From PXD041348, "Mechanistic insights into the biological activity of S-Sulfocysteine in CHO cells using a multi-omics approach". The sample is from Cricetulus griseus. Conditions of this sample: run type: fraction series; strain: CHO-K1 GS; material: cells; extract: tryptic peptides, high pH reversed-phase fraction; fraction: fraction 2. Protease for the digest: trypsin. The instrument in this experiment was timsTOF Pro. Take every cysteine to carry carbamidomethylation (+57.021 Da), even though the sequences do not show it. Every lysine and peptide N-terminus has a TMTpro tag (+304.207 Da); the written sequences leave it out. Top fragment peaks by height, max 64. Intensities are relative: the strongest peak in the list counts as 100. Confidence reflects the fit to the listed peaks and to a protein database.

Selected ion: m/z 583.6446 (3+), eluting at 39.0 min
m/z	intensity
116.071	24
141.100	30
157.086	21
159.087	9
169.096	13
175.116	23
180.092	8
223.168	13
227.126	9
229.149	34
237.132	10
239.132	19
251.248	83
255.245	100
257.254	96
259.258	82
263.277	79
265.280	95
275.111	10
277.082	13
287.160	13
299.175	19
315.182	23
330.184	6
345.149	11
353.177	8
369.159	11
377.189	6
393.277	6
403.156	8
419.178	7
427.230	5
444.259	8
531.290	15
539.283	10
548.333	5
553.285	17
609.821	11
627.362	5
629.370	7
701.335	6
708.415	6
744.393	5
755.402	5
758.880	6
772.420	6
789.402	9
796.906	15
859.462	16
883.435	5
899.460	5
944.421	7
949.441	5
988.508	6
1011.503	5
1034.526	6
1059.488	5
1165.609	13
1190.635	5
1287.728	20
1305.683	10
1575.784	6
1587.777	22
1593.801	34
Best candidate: ARNDESQLSPATR (0.90)
Modified residues: only the fixed ones
Formula: C65[13C]7H122N22[15N]2O26
Calculated mass: 1747.9138 Da
Intensity explained: 13%
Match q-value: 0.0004
Neutral mass: 1747.912 Da
Order not fixed by the main ion series: A1-D4, P10-T12
Fragment annotation: 175.12 is y1, 315.18 is b3-17^2, 427.23 is y4-17, 444.26 is y4, 531.29 is y5, 553.29 is b7^2, 609.82 is b8^2, 629.37 is b3-17, 744.39 is b4-17, 755.40 is y7-17, 772.42 is y7, 859.46 is y8, 988.51 is y9, 1305.68 is b9